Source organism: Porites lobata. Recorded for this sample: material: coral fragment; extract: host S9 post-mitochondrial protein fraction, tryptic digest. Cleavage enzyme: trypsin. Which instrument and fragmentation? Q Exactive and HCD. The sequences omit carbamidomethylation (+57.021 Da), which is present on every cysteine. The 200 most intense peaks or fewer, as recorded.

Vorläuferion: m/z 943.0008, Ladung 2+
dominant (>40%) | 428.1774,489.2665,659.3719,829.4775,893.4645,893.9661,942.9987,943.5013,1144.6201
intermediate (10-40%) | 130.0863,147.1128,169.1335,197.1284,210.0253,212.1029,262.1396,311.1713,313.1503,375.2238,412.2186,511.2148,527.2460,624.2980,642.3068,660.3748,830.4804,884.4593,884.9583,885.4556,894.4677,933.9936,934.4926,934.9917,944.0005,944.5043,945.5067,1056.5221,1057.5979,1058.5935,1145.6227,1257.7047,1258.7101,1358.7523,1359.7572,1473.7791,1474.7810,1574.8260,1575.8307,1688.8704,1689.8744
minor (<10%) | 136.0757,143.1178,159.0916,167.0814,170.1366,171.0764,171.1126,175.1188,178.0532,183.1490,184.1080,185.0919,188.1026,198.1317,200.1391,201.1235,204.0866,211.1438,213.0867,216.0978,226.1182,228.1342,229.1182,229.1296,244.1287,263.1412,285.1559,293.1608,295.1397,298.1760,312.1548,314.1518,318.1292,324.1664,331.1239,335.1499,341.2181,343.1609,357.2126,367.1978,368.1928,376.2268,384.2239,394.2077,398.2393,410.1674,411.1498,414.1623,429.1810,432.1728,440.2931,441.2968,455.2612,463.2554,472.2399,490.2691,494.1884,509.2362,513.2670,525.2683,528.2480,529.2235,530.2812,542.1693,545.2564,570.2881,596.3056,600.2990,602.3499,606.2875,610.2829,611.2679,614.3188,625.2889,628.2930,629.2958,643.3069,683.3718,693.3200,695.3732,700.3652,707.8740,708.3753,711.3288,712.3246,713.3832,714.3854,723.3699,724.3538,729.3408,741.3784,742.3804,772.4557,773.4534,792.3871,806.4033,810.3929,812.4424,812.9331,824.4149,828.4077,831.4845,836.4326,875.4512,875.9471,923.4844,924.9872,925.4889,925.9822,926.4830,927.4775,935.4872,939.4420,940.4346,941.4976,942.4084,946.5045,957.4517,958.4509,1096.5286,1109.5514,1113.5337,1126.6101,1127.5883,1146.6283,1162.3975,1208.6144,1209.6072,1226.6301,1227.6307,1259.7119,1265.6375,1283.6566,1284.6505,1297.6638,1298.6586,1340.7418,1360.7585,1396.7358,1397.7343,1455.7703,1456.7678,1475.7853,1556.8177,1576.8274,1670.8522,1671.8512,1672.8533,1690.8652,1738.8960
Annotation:
130.0863  y1-NH3
143.1178  internal GL-CO
147.1128  y1
169.1335  a2
170.1366  a2 13C
171.1126  internal GL
184.1080  internal PN-CO
188.1026  internal NT-CO
197.1284  b2
198.1317  b2 13C
200.1391  internal IN-CO
201.1235  internal LS
212.1029  internal PN
216.0978  internal NT
228.1342  internal IN
229.1182  internal LD
244.1287  y2-H2O
262.1396  y2
263.1412  y2 13C
285.1559  internal GIN
293.1608  b3-H2O
295.1397  internal PNT-H2O
311.1713  b3
313.1503  internal PNT
314.1518  internal PNT 13C
318.1292  internal TDT
331.1239  internal NTD
341.2181  internal INL
343.1609  internal NLD
357.2126  y3-H2O
375.2238  y3
376.2268  y3 13C
384.2239  a4
394.2077  b4-H2O
398.2393  internal LGIN
412.2186  b4
428.1774  internal PNTD
429.1810  internal PNTD 13C
432.1728  internal NTDT
472.2399  y4-NH3
489.2665  y4
490.2691  y4 13C
509.2362  b5-H2O
527.2460  b5
528.2480  b5 13C
529.2235  internal PNTDT
600.2990  a6
602.3499  y5
610.2829  b6-H2O
611.2679  b6-NH3
628.2930  b6
629.2958  b6 13C
642.3068  internal PNTDTL
643.3069  internal PNTDTL 13C
659.3719  y6
660.3748  y6 13C
713.3832  a7
714.3854  a7 13C
723.3699  b7-H2O
724.3538  b7-NH3
741.3784  b7
742.3804  b7 13C
772.4557  y7
773.4534  y7 13C
810.3929  b8-H2O
828.4077  b8
829.4775  y8
830.4804  y8 13C
831.4845  y8 13C2
836.4326  y16-NH3++
884.4593  y17-H2O++
884.9583  y17-NH3++
885.4556  y17-NH3++ 13C
893.4645  y17++
893.9661  y17++ 13C
894.4677  y17++ 13C2
923.4844  b9-H2O
927.4775  y9-NH3
933.9936  precursor-H2O++
934.4926  precursor-NH3++
934.9917  precursor-NH3++ 13C
935.4872  precursor-NH3++ 13C2
942.9987  precursor++
943.5013  precursor++ 13C
944.0005  precursor++ 13C2
944.5043  precursor++ 13C3
1056.5221  b10
1057.5979  y10
1058.5935  y10 13C
1113.5337  b11
1126.6101  y11-H2O
1127.5883  y11-NH3
1144.6201  y11
1145.6227  y11 13C
1146.6283  y11 13C2
1208.6144  b12-H2O
1209.6072  b12-H2O 13C
1226.6301  b12
1227.6307  b12 13C
1257.7047  y12
1258.7101  y12 13C
1259.7119  y12 13C2
1265.6375  b13-H2O
1283.6566  b13
1284.6505  b13 13C
1340.7418  y13-H2O
1358.7523  y13
1359.7572  y13 13C
1360.7585  y13 13C2
1396.7358  b14
1397.7343  b14 13C
1455.7703  y14-H2O
1456.7678  y14-H2O 13C
1473.7791  y14
1474.7810  y14 13C
1475.7853  y14 13C2
1556.8177  y15-H2O
1574.8260  y15
1575.8307  y15 13C
1576.8274  y15 13C2
1670.8522  y16-H2O
1671.8512  y16-NH3
1672.8533  y16-NH3 13C
1688.8704  y16
1689.8744  y16 13C
1690.8652  y16 13C2
1738.8960  b17
Hits:
#1 VPNTDTLSLDGLGINLDK (0.99)
Modified residues: none
Calculated mass: 1883.9840 Da
Bond coverage: 16 of 17
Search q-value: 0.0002
Organism: Porites lobata
Measured neutral mass: 1883.987 Da
Stretches of unproven order: L9-D10